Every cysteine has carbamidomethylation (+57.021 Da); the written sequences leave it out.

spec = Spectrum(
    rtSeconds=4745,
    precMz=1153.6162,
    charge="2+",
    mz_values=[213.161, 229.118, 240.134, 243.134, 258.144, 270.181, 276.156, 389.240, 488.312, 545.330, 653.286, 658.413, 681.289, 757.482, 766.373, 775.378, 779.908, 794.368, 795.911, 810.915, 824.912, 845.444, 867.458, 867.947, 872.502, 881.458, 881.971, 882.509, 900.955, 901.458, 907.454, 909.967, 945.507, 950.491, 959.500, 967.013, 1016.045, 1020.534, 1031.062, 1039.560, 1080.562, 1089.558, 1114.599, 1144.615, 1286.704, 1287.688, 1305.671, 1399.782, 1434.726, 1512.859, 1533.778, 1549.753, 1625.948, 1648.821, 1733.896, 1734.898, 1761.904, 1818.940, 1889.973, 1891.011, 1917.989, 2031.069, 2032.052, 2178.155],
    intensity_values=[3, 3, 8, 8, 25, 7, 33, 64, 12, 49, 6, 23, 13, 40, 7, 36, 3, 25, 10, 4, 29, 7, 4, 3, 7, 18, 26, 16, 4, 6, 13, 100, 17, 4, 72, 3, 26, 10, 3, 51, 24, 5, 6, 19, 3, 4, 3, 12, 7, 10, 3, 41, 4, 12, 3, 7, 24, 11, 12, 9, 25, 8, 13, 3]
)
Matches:
* LDGEEHLILREEDVLGVIEK 0.99
PTMs: none
Molecular formula: C101H168N26O35
Precursor error: +0.6 ppm
From protein: Co-chaperonin GroES (groES, Q1D2S2)
Species: Myxococcus xanthus
Matched peaks:
276.156,y2
389.240,y3
488.312,y4
545.330,y5
658.413,y6
757.482,y7
872.502,y8
1286.704,y11
1399.782,y12
1512.859,y13
1625.948,y14
1039.560,y18 2+
229.118,b2
681.289,b6
794.368,b7
907.454,b8
1020.534,b9
1305.671,b11
1434.726,b12
1549.753,b13
775.378,b13 2+
1648.821,b14
824.912,b14 2+
1761.904,b15
881.458,b15 2+
1818.940,b16
909.967,b16 2+
1917.989,b17
959.500,b17 2+
2031.069,b18
1016.045,b18 2+
1080.562,b19 2+
766.373,b13-H2O 2+
900.955,b16-H2O 2+
901.458,b16-NH3 2+
950.491,b17-H2O 2+
258.144,a3
653.286,a6
1144.615,p-H2O 2+
213.161,int(VL)
243.134,int(IE)
270.181,int(VLG)

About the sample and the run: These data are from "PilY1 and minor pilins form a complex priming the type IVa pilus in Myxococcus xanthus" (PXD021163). The biological material was derived from Myxococcus xanthus DK 1622. Conditions of this sample: strain: DK1622 derivative. The peptides result from digestion with trypsin. Source instrument: Q Exactive.